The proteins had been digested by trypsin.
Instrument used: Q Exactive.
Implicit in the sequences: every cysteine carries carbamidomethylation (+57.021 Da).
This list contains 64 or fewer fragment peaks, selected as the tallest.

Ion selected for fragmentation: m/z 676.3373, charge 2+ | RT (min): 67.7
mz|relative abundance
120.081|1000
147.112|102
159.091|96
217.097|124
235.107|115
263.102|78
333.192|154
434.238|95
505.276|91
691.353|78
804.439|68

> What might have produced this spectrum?
1. FDDGIIWATWK | 99%

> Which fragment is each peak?
120.081  Imm-F
147.112  y1
159.091  Imm-W
235.107  a2
263.102  b2
333.192  y2
434.238  y3
505.276  y4
691.353  y5
804.439  y6

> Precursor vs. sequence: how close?
Calculated m/z 676.3377 implies an error of -0.6 ppm.

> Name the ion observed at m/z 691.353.
m/z 691.353, ion y5, the last 5 residues (WATWK), charge 1+.